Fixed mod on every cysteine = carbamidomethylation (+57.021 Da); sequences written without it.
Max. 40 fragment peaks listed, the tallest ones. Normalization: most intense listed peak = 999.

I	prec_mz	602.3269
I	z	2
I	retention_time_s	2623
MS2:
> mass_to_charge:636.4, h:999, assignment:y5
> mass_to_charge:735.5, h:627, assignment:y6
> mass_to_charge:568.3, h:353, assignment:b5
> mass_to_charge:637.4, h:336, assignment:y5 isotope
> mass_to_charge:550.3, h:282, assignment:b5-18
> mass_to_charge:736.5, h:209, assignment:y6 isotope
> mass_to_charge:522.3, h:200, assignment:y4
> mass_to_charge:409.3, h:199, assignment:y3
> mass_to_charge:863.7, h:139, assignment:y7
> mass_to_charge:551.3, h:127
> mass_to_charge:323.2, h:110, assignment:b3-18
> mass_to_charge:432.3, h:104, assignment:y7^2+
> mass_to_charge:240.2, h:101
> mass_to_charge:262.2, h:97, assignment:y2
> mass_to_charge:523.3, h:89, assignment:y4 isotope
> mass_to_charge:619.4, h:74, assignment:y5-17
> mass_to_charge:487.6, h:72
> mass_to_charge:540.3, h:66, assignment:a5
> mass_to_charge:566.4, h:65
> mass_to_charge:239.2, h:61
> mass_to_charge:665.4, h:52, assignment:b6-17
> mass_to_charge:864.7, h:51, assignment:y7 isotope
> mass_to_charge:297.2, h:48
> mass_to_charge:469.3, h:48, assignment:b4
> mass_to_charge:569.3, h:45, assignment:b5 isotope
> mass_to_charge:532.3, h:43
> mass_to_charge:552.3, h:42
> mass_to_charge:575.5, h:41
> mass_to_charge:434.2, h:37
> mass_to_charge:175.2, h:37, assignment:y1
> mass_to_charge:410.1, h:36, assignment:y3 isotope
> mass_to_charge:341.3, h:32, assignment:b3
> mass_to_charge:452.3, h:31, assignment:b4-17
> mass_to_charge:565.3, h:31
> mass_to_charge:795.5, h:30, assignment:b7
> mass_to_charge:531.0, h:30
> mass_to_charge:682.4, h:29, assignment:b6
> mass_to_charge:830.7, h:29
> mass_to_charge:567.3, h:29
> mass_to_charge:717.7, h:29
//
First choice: [-17.0265]-QTQKVNLFSR
ID confidence: 0.99
Mods: cyclisation to pyroglutamate on the N-terminus | Monoisotopic mass: 1202.6408 Da | Share of listed intensity explained: 85% | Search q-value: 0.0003 | From protein: Thioredoxin domain-containing protein 8 (TXNDC8, A0A8D0J108) | Position in protein: 82-91 | Taxon: Sus scrofa | Measured neutral mass: 1202.639 Da

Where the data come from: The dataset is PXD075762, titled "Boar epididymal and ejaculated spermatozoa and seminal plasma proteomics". Derived from Sus scrofa domesticus. Sample details: strain: Pietrain; material: epididymal spermatozoa; health: mature fertile; fraction: gel band 18; extract: SDS extraction, SDS-PAGE in-gel tryptic digest. Proteins were subjected to digestion with trypsin. Spectra were recorded on LTQ Orbitrap Velos using CID fragmentation. Low-resolution MS/MS; allow 0.5 m/z on fragment masses.